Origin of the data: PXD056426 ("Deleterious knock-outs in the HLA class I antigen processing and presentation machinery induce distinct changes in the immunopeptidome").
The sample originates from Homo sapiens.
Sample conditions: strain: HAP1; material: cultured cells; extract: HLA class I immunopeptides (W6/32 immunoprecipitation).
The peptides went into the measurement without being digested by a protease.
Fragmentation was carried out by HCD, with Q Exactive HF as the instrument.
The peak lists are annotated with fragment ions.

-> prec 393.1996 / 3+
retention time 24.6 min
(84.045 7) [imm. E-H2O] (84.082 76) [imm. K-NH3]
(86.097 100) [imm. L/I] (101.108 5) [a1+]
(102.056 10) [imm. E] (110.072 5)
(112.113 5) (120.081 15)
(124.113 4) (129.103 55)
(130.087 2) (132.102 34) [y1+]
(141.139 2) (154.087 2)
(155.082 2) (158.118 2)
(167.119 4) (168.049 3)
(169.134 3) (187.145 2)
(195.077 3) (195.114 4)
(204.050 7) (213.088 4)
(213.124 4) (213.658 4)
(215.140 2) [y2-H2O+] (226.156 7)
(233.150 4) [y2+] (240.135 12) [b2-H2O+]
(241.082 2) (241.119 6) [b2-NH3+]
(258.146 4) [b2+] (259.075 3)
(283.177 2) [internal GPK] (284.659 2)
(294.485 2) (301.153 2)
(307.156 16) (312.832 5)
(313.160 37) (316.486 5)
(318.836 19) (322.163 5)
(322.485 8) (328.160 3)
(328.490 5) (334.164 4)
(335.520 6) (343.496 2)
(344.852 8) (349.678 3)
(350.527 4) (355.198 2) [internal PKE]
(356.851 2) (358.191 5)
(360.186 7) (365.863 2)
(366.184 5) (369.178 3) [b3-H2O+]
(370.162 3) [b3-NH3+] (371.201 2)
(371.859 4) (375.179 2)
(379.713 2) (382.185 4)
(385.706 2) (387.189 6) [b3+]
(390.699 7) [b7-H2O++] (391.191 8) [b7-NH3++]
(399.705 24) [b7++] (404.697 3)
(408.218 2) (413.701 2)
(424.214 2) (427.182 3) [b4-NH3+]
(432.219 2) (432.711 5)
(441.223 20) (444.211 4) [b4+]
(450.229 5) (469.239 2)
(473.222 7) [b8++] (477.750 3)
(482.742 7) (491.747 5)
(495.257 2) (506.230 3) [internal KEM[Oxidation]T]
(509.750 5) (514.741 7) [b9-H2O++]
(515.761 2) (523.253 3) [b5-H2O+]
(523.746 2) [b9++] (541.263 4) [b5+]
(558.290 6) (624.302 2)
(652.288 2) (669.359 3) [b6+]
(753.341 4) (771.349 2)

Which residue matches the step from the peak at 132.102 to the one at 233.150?
Between the peaks lies a gap of 101.048, matching threonine (T), for which the residue mass is 101.048.

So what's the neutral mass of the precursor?
From (m/z − 1.00728) × 3 we get 1176.577 Da.

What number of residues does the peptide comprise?
Residue count: 10.

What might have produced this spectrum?
KEEGPKEM[Oxidation]TL (99%)

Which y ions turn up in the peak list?
y1 and y2.

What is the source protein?
SERPINE1 mRNA-binding protein 1 (SERBP1, Q8NC51), residues 281 to 290.

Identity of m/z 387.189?
Assignment for m/z 387.189: b3+, i.e. the first 3 residues (KEE), charge 1+.

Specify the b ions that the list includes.
b2, b3, b4, b5, b6, b7, b8 and b9.